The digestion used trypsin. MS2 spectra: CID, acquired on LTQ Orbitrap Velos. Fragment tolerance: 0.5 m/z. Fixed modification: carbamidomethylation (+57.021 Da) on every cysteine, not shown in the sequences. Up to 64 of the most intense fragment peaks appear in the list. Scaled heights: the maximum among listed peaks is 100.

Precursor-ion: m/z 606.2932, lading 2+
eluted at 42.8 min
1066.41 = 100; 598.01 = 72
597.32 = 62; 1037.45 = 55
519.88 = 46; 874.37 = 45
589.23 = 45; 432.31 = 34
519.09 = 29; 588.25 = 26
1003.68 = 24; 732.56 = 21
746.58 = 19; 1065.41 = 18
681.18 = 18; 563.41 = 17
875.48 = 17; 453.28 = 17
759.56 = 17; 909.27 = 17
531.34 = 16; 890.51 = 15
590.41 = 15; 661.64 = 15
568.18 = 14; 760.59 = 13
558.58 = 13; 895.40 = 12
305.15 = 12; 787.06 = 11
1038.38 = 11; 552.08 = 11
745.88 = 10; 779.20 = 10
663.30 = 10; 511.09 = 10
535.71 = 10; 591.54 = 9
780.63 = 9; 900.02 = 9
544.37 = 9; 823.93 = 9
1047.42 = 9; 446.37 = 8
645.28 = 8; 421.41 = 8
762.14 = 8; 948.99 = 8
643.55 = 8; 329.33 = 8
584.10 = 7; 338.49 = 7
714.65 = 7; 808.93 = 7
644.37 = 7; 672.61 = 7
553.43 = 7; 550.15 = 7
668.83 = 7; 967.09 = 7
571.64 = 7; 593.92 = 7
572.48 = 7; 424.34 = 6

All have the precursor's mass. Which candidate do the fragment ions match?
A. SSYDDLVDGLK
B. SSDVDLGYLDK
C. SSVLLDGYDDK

Best fit: A
b and y ion matches: 14 for A, 3 for B and 5 for C.

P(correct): 99%
Peak labels: y4 (432.31) | b4 (453.28) | y5 (531.34) | b5-18 (550.15) | b5 (568.18) | p-18^2+ (597.32) | b6-18 (663.30) | b6 (681.18) | y7 (759.56) | b7-18 (762.14) | y8 (874.37) | y8 13C (875.48) | b8 (895.40) | y9 (1037.45) | y9 13C (1038.38) | b10-18 (1047.42) | b10 (1065.41)